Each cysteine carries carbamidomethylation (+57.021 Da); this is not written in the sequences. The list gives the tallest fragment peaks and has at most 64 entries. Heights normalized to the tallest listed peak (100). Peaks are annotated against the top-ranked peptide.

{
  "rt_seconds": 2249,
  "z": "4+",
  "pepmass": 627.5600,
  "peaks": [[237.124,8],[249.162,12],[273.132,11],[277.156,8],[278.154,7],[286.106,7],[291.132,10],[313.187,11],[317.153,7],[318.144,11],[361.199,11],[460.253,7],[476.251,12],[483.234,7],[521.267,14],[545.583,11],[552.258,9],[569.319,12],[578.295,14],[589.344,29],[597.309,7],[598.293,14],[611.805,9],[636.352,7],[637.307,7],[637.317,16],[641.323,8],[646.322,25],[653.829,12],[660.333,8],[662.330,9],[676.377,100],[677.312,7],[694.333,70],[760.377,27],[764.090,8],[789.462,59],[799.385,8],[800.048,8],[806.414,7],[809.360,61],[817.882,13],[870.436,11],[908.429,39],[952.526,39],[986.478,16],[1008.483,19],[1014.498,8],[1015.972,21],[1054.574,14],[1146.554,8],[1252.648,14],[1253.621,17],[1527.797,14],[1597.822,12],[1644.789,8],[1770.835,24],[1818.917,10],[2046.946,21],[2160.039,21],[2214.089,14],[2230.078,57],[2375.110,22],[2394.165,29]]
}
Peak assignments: y5 637.317, y6 +G 694.333, y7 +N[Deamidated] 809.360, y8 +V 908.429, y10 +HT 1146.554, y14++ 817.882, y14+++ 545.583, y17 +QFH 2046.946, y18 +L 2160.039, y20 +YA 2394.165, b2 +IY 277.156, b5 +ALQ 589.344, y6-NH3 677.312, a2 249.162, internal-ALQ 313.187, internal-ALQF 460.253, internal-YALQ 476.251
Sequences that fit: {"IYALQFHPEVYHTVN[Deamidated]GPAMYR": "very strong"}
PTMs: deamidation on N15
Formula: C117H167N29O31S
Calculated monoisotopic mass: 2506.2104 Da
Precursor mass error: +0.2 ppm
Backbone bonds with an ion: 11 of 20
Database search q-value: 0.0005
Protein match: GMP synthase [glutamine-hydrolyzing] (guaA, B8GVI7)
Position in protein: 170-190
Species: Caulobacter vibrioides
Precursor neutral mass: 2506.211 Da
Order taken from the database: F6-H7, P8-Y11, H12-T13, P17-R21

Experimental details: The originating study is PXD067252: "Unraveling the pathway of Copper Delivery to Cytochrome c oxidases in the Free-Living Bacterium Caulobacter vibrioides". The sample material stems from Caulobacter vibrioides NA1000. Sample details: strain: NA1000; material: whole cells. Digested with trypsin. The spectra were recorded on timsTOF Pro.